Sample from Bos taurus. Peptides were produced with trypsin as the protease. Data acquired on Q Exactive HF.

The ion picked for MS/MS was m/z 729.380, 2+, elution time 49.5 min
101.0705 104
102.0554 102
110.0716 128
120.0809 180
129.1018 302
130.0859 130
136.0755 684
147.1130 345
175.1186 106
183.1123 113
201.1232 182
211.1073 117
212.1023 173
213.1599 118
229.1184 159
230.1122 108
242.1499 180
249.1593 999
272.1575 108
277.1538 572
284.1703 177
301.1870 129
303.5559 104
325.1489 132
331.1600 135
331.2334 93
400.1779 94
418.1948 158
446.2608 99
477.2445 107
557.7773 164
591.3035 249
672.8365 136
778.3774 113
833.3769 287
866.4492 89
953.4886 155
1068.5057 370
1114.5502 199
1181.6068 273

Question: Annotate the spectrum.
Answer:
imm. E	102.0554
y1-H2O	129.1018
y1-NH3	130.0859
imm. Y	136.0755
y1	147.1130
y2-NH3	201.1232
int. ID	229.1184
a2	249.1593
b2	277.1538
y3	331.2334
y4	446.2608
y8^2+	477.2445
y10^2+	591.3035
y11^2+	672.8365
y7	866.4492
y8	953.4886
y9	1068.5057
y10	1181.6068

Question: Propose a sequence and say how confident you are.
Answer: LYIDSYEKDLAK (0.99)

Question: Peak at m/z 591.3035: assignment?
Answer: Assignment for m/z 591.3035: y10^2+, i.e. the last 10 residues (IDSYEKDLAK), charge 2+.

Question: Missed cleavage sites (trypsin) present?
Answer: Count: 1. Location: after K8.